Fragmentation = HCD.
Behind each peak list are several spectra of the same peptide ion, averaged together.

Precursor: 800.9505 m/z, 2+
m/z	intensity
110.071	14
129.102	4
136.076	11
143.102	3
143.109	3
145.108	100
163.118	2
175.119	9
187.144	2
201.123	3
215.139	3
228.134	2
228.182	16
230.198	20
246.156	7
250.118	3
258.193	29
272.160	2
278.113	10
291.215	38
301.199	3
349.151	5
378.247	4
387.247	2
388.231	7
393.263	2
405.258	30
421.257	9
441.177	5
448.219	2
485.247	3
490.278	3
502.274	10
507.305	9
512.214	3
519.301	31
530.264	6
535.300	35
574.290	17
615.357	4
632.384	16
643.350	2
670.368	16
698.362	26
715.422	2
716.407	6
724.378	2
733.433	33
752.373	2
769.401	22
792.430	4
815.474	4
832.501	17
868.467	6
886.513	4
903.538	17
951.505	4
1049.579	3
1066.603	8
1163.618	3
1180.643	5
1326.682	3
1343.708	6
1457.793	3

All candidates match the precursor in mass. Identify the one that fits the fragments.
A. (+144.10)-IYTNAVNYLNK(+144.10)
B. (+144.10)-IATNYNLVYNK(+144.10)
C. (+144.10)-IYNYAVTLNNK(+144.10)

Candidate C: (+144.10)-IYNYAVTLNNK(+144.10).

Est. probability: 99%
Annotation:
136.076,immonium Y
145.108,cleaved tag
187.144,int TL-CO
201.123,int VT
215.139,int TL
228.134,int LN
230.198,a1
250.118,int YN-CO
258.193,b1
272.160,int AVT
278.113,int YN
291.215,y1
349.151,int NYA
387.247,y2-H2O
388.231,y2-NH3
393.263,a2
405.258,y2
421.257,b2
441.177,int YNY
448.219,int NYAV
502.274,y3-NH3
507.305,a3
512.214,int YNYA
519.301,y3
535.300,b3
615.357,y4-NH3
632.384,y4
670.368,a4
698.362,b4
715.422,y5-H2O
716.407,y5-NH3
733.433,y5
752.373,b5-NH3
769.401,b5
792.430,p-NH3++
815.474,y6-NH3
832.501,y6
868.467,b6
886.513,y7-NH3
903.538,y7
951.505,b7-H2O
1049.579,y8-NH3
1066.603,y8
1163.618,y9-NH3
1180.643,y9
1326.682,y10-NH3
1343.708,y10